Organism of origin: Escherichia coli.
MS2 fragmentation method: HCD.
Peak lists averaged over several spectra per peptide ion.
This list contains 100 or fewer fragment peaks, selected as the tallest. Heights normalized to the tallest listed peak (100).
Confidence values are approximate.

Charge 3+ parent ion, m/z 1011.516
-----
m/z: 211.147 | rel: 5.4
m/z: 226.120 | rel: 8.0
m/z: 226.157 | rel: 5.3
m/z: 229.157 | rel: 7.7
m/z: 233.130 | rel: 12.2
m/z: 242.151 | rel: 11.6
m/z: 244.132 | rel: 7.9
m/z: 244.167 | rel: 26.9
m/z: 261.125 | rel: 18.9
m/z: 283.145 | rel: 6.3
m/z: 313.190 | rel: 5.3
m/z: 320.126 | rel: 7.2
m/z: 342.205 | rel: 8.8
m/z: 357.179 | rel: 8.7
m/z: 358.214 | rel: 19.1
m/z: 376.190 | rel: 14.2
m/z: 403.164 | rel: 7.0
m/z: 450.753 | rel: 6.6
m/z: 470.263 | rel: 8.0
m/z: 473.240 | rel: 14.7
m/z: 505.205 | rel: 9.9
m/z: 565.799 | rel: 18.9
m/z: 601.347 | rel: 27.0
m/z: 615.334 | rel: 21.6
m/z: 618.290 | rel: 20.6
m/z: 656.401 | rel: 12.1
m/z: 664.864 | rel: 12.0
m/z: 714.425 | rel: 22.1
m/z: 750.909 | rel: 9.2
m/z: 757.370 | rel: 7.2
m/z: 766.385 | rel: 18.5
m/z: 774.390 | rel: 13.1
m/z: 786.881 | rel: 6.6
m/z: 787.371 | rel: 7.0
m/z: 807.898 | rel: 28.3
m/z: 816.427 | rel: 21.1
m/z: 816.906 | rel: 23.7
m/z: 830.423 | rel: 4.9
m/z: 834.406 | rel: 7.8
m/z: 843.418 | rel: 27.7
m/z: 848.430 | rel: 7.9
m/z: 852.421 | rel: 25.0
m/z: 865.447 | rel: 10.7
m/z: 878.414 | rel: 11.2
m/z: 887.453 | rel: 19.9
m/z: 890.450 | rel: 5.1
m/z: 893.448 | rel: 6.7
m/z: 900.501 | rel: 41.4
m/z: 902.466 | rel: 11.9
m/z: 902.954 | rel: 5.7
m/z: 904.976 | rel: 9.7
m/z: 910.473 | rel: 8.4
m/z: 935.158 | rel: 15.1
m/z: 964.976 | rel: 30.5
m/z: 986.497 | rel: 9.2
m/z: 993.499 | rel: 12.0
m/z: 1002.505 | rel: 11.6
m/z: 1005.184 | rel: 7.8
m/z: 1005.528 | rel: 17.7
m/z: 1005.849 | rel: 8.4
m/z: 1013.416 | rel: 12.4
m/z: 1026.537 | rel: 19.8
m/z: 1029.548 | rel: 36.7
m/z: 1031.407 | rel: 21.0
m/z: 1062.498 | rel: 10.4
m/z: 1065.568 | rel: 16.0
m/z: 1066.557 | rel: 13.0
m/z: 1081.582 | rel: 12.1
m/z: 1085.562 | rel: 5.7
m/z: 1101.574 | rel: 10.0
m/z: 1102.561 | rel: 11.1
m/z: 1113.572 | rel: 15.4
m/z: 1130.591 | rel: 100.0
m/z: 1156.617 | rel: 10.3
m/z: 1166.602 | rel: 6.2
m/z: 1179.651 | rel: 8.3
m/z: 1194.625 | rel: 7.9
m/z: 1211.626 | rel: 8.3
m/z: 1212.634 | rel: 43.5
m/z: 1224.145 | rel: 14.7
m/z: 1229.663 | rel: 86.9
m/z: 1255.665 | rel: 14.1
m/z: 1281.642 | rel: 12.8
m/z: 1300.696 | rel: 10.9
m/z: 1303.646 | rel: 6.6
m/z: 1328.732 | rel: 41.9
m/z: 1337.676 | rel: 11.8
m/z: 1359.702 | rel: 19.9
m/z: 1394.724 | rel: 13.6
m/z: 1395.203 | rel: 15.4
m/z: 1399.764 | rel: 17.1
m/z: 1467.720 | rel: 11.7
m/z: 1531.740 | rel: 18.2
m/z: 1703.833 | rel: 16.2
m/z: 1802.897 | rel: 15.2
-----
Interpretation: LDLQNGR(diox)IDGVFGDTAVVTEWLKDNPK
Posterior probability: 99%
Elemental formula: C133H210N36O45
Theoretical neutral mass: 3031.5251 Da
Explained intensity: 47%
Backbone bonds with an ion: 15 of 26
Taxon: Escherichia coli
Fragment ions:
- y2-H2O, 226.157
- int LQ, 242.151
- int KD, 244.132
- y2, 244.167
- int FGD, 320.126
- b3, 342.205
- int DLQ, 357.179
- y3, 358.214
- y7++, 450.753
- b4, 470.263
- y4, 473.240
- y9++, 565.799
- y10++, 615.334
- y11++, 664.864
- y6, 714.425
- y13++, 750.909
- b17-H2O++, 893.448
- y7, 900.501
- y16++, 910.473
- b19-H2O++, 993.499
- b19++, 1002.505
- p-H2O+++, 1005.528
- p-NH3+++, 1005.849
- y8, 1029.548
- y20++, 1102.561
- y9-NH3, 1113.572
- y9, 1130.591
- y10-NH3, 1212.634
- y10, 1229.663
- y11, 1328.732
- y24-NH3++, 1337.676
- b25++, 1395.203
- y12, 1399.764
- y16-NH3, 1802.897